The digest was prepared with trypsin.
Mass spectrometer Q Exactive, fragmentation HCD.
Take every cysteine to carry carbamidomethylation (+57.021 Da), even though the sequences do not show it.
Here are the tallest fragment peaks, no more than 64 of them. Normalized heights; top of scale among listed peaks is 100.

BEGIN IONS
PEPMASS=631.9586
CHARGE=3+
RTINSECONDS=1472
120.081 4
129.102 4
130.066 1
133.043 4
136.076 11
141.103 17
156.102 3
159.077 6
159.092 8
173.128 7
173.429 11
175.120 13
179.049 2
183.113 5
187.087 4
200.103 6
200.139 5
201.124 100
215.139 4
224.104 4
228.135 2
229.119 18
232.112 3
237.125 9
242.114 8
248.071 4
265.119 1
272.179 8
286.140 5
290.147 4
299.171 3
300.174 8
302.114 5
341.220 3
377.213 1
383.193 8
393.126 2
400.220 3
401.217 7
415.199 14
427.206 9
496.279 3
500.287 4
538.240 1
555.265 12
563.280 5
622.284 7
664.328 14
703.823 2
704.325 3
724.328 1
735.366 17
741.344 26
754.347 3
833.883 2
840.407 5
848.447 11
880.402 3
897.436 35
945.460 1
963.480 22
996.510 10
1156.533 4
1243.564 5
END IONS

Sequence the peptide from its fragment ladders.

A neutral mass of 1892.854 Da follows from the precursor at m/z 631.9586 with charge 3+.

y series read C-terminus first; origin at water plus a proton (19.018):
y1 175.120: +156.102 = R
y2 290.147: +115.027 = D
y3 427.206: +137.059 = H
y4 555.265: +128.059 = Q
y5 741.344: +186.079 = W
y6 840.407: +99.063 = V
y7 897.436: +57.029 = G
y8 996.510: +99.074 = V
y9 1156.533: +160.023 = C(+57.02)
y10 1243.564: +87.031 = S
Spacing between the final y ion and MH+: 650.30 = an unresolved gap

b series (read from the N-terminus; start 1.007, a proton):
b2 229.119: +228.112 = a gap that could be D + L/I, or E + V, or M + P
b3 286.140: +57.021 = G

Between the cleavages of b 286.140 and y 1243.564, by the precursor mass: 365.16 = an unresolved gap

Result: <228.112>G<365.16>SCVGVWQHDR, incomplete where a mass is shown.

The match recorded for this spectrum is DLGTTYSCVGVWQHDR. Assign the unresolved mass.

DL weighs 228.111, for the gap of 228.112.
TTY weighs 365.159, for the gap of 365.16.
Whole peptide: calculated 1892.848 Da, measured 1892.854.

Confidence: 99%
Peak labels: 175.120 y1 +R | 290.147 y2 +D | 427.206 y3 +H | 555.265 y4 +Q | 741.344 y5 +W | 840.407 y6 +V | 897.436 y7 +G | 996.510 y8 +V | 1156.533 y9 +C | 1243.564 y10 +S | 622.284 y10++ | 703.823 y11++ +Y | 754.347 y12++ +T | 229.119 b2 +DL | 286.140 b3 +G | 538.240 y4-NH3 | 724.328 y5-NH3 | 880.402 y7-NH3 | 201.124 a2 | 159.077 internal-GT | 237.125 internal-TY-CO | 248.071 internal-SC | 265.119 internal-TY | 133.043 imm. C(cam) | 136.076 imm. Y | 159.092 imm. W